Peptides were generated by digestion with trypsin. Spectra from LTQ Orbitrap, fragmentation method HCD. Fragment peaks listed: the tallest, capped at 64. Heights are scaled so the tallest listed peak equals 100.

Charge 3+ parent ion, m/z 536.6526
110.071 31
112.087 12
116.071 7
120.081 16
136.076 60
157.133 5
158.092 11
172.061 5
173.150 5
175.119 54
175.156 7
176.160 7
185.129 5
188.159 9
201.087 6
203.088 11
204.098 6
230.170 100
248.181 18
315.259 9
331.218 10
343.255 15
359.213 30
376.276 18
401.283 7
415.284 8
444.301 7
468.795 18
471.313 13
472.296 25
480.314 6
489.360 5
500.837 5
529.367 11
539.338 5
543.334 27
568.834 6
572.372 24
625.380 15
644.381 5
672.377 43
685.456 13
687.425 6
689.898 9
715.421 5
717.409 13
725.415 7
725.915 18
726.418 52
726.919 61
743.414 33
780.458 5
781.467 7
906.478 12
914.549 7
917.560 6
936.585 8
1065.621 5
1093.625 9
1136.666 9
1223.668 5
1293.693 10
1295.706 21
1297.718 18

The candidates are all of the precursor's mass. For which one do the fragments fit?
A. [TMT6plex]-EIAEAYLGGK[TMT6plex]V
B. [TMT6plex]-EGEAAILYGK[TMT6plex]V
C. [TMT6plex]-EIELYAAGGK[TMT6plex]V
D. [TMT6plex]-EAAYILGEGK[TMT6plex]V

Choose A, [TMT6plex]-EIAEAYLGGK[TMT6plex]V. Number of matched b and y ions: 12 for A, 2 for B, 5 for C and 2 for D.

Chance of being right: 99%
Interpreted peaks: y7 at 936.585; y7++ at 468.795; y8 at 1065.621; y9 at 1136.666; y9++ at 568.834; y10++ at 625.380; b1 at 359.213; b2 at 472.296; b3 at 543.334; b4 at 672.377; b5 at 743.414; b6 at 906.478; y4-NH3 at 572.372; y5-NH3 at 685.456; b5-H2O at 725.415; a1 at 331.218; a2 at 444.301; a4 at 644.381; a5 at 715.421; Imm-Y at 136.076; cleaved tag at 230.170